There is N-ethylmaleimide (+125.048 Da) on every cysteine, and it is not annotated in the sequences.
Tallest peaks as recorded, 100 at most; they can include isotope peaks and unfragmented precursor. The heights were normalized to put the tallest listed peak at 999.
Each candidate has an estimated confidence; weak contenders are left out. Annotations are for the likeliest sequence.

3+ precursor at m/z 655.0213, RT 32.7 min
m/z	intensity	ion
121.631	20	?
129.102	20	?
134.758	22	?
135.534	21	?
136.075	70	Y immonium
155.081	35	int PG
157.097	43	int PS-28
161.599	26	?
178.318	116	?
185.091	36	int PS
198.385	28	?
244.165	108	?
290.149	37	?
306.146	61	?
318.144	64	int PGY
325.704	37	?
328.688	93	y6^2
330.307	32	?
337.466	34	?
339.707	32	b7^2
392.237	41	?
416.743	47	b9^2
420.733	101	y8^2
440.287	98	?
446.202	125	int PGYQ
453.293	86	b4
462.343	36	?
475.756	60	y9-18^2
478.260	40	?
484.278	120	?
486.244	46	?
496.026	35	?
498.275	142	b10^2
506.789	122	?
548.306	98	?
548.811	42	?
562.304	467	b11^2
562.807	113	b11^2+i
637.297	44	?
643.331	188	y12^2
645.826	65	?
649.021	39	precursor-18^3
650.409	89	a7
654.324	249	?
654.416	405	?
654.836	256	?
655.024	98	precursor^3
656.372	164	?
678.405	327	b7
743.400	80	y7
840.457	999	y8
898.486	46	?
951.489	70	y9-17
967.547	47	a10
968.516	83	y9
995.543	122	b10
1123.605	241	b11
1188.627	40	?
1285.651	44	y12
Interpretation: RKPAPGAPGYQPSPAEIAR 90%
Mods: none
Elemental formula: C87H139N27O25
Explained intensity: 61%
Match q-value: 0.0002
Observed mass: 1962.042 Da
Order taken from the database: R1-A4, P5-A7, P8-G9, P14-R19

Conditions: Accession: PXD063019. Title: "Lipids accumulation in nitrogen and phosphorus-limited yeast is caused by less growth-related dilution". The study's record names Yarrowia lipolytica and Rhodotorula toruloides. Experimental condition: strain: IFO0880; material: cells; method: label-free data-dependent acquisition, Orbitrap Fusion Lumos. Protein cleavage by trypsin. Note that fragmentation was by HCD.